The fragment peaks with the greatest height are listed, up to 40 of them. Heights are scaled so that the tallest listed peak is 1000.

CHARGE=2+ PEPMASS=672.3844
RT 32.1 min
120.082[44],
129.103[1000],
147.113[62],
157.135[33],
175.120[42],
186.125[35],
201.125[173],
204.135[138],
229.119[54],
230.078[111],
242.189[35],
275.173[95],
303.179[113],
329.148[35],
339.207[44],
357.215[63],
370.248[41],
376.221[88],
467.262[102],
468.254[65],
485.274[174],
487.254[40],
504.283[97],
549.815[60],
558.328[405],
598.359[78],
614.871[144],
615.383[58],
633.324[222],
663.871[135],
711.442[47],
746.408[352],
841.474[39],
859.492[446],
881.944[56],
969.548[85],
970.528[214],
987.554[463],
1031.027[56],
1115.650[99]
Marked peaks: 147.113 y1 +K, 204.135 y2 +G, 275.173 y3 +A, 376.221 y4 +T, 504.283 y5 +Q, 633.324 y6 +E, 746.408 y7 +L, 859.492 y8 +L, 987.554 y9 +Q, 1115.650 y10 +K, 558.328 y10^2+, 614.871 y11^2+ +L, 229.119 b2 +DL, 357.215 b3 +K, 485.274 b4 +Q, 598.359 b5 +L, 711.442 b6 +L, 129.103 y1-18, 186.125 y2-18, 487.254 y5-17, 841.474 y8-18, 969.548 y9-18, 970.528 y9-17, 549.815 y10-17^2+, 339.207 b3-18, 467.262 b4-18, 201.125 a2, 663.871 p-17^2+, 242.189 int LK, 370.248 int LKQ
Ranked matches:
1) DLKQLLEQTAGK: almost certain, 99%
Mods: none; Chemical formula: C58H102N16O20; Calculated mass: 1342.7456 Da; Precursor mass error: +6.4 ppm; Share of listed intensity explained: 89%; Backbone bonds with an ion: 11 of 11; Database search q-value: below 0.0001; Protein match: Hydroxylamine reductase (hcp, A0A4P6I3Q1); Protein positions: 243-254; Observed mass: 1342.754 Da; Order not fixed by the main ion series: none

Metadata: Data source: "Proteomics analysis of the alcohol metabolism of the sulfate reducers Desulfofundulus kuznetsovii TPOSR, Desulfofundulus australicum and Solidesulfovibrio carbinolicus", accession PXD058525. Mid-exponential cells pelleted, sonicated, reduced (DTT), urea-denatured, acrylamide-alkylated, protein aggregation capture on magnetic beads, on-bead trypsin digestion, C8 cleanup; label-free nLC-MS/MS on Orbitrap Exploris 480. The sample: material: cells; genotype: wild type; treatment: electron donor: methanol; dose: 20 mM; medium: sulfate basal medium with cobalt and vitamin B12; time: mid-exponential phase. Proteins were digested with trypsin. Which instrument and fragmentation? Orbitrap Exploris 480 and HCD.